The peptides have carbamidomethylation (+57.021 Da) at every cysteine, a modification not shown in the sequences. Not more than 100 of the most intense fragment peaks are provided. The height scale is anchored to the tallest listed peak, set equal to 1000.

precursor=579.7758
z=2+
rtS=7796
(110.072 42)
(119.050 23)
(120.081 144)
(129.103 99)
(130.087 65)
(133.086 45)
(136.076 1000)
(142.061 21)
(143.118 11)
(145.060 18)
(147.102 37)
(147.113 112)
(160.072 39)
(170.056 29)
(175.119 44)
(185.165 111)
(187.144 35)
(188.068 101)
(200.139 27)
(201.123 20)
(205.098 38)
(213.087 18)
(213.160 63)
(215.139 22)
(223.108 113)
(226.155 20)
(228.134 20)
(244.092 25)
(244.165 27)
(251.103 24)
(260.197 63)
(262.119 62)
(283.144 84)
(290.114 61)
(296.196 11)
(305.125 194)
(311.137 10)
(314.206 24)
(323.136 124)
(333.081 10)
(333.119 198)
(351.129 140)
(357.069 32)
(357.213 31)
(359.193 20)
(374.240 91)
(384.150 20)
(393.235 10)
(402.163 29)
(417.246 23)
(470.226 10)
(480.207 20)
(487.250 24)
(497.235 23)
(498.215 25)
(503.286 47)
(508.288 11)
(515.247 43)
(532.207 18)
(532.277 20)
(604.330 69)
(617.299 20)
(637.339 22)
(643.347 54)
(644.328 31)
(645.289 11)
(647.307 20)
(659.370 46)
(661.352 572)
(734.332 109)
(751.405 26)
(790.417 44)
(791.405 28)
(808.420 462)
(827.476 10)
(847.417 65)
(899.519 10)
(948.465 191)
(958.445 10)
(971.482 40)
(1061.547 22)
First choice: (carb)-GSYFGTENLK (0.99)
Modifications: carbamylation on the N-terminus | Theoretical neutral mass: 1157.5353 Da | Error: +1.5 ppm | Intensity explained: 68% | Taxon: Homo sapiens | Residues whose order the peaks leave open: G1-S2
Fragment matches: 147.113 y1 +K | 260.197 y2 +L | 374.240 y3 +N | 503.286 y4 +E | 604.330 y5 +T | 661.352 y6 +G | 808.420 y7 +F | 971.482 y8 +Y | 188.068 b2 +(carb)-GS | 351.129 b3 +Y | 129.103 y1-H2O | 130.087 y1-NH3 | 357.213 y3-NH3 | 643.347 y6-H2O | 644.328 y6-NH3 | 790.417 y7-H2O | 170.056 b2-H2O | 333.119 b3-H2O | 160.072 a2 | 323.136 a3 | 200.139 NL-CO internal | 205.098 FG internal | 223.108 SY-CO internal | 228.134 NL internal | 244.092 EN internal | 251.103 SY internal | 283.144 YF-CO internal | 311.137 YF internal | 402.163 GTEN internal | 120.081 imm(F) | 136.076 imm(Y)

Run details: The analysed material came from Homo sapiens. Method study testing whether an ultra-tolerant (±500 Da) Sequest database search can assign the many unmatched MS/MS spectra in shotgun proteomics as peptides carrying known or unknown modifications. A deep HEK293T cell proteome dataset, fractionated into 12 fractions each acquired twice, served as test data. Proteins were proteolysed with trypsin. Fragmentation | HCD.